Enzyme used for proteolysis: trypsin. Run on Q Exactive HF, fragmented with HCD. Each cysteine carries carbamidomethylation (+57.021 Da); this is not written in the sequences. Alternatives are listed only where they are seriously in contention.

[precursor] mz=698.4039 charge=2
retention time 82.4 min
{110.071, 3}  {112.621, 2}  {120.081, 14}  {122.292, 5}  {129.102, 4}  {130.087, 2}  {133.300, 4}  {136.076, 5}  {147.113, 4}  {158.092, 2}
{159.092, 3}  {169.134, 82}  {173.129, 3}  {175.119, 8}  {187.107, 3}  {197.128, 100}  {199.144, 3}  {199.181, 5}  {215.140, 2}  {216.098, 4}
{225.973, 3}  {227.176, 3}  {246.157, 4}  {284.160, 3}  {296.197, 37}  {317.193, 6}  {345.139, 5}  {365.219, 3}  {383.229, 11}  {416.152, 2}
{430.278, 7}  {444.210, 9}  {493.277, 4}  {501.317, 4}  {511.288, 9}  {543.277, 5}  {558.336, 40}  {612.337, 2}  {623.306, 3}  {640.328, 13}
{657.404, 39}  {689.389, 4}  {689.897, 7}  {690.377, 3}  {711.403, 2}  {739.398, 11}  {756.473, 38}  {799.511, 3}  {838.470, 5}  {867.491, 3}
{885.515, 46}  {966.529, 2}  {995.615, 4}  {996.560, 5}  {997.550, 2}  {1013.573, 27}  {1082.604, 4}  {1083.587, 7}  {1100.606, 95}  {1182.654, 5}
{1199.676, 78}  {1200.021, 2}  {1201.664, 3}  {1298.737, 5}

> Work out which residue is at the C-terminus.
Residue: arginine (R).

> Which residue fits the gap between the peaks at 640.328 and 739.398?
The peaks are 99.070 apart, matching valine (V) with residue mass 99.068.

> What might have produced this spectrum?
PVVSQEVVGALAAR (high, 99%)

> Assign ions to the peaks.
mz,ion
175.119,y1
246.157,y2
317.193,y3
430.278,y4
501.317,y5
558.336,y6
657.404,y7
756.473,y8
885.515,y9
1013.573,y10
1100.606,y11
1199.676,y12
1298.737,y13
197.128,b2
296.197,b3
383.229,b4
511.288,b5
640.328,b6
739.398,b7
838.470,b8
966.529,b10
158.092,y1-17
1082.604,y11-18
1083.587,y11-17
1182.654,y12-17
365.219,b4-18
493.277,b5-18
623.306,b6-17
169.134,a2
612.337,a6
711.403,a7
689.389,parent-18^2+
187.107,int(VS)
199.144,int(VV)
216.098,int(SQ)
345.139,int(SQE)
444.210,int(VSQE)
689.897,parent-18^2+ M+1

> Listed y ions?
y1, y2, y3, y4, y5, y6, y7, y8, y9, y10, y11, y12 and y13.

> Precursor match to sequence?
The m/z should be 698.4014 in theory, so the error is +3.6 ppm.